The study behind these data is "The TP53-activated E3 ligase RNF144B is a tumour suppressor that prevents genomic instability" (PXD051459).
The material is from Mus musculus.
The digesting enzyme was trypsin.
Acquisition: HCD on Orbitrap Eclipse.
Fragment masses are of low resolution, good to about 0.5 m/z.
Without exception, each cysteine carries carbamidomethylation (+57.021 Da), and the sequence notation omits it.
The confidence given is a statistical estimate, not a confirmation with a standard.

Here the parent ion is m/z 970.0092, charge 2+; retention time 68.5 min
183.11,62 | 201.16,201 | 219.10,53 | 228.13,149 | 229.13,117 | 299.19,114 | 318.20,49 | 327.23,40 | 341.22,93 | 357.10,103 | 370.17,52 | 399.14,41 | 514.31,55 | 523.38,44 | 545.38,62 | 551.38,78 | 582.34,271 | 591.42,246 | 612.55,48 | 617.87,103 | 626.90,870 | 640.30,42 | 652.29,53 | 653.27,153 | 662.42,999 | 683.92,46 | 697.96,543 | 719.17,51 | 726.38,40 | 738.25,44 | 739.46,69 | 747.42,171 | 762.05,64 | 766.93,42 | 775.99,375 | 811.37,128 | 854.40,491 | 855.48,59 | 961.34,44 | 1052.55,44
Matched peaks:
m/z 219.10: y2+
m/z 318.20: y3+
m/z 545.38: y6+
m/z 341.22: b3+
m/z 551.38: b5+
m/z 652.29: b6+
m/z 739.46: b7+
m/z 854.40: b8+
m/z 1052.55: b10+
m/z 591.42: b11++
m/z 626.90: b12++
m/z 662.42: b13++
m/z 697.96: b14++
m/z 747.42: b15++
m/z 775.99: b16++
m/z 811.37: b17++
m/z 201.16: y2-H2O+
m/z 582.34: b11-H2O++
m/z 617.87: b12-H2O++
m/z 523.38: a5+
m/z 855.48: b8+ isotope
Possible identities: {"RLAPITSDPTEAAAVGAVEA": "confident"}
Modifications: none | Theoretical neutral mass: 1938.0058 Da | Mass error: -1.0 ppm | Cleavages seen: 14 of 19 | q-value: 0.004 | Protein match: Pyruvate kinase PKM (Pkm, P52480) | Residues: 400-419 | Species: Mus musculus | Termini: one end was not made by the enzyme | Residues whose order the peaks leave open: R1-A3, P4-I5, P9-T10, E19-A20